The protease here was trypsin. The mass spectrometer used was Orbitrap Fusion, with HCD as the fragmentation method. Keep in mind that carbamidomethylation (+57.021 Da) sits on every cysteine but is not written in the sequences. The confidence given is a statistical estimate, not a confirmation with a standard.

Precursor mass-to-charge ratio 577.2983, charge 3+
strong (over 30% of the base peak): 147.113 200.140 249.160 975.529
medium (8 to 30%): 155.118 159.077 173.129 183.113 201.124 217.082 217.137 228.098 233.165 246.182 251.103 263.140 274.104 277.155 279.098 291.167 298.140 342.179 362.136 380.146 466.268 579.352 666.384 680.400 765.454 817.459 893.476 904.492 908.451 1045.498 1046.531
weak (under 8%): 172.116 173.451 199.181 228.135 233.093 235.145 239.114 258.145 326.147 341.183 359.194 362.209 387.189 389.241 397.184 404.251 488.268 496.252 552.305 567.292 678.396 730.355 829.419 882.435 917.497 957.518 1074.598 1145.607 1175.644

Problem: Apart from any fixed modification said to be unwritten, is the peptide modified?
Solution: Negative.

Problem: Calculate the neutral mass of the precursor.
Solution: Computed: 1728.873 Da. Method: (m/z − 1.00728) × 3.

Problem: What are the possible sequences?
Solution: YLYDTVASHTIGYVK
Posterior probability: 0.99

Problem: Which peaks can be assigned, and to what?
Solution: y1 147.113 | y2 246.182 | y4 466.268 | y5 579.352 | y6 680.400 | y7 817.459 | y8 904.492 | y9 975.529 | y9^2+ 488.268 | y10 1074.598 | y11 1175.644 | b2 277.155 | y9-18 957.518 | a2 249.160 | int. VAS 258.145 | int. SHT 326.147 | int. TVAS 359.194 | int. YDT-18 362.136 | int. YDT 380.146 | int. DTVA 387.189 | int. ASHT 397.184

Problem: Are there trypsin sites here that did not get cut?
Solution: No missed sites.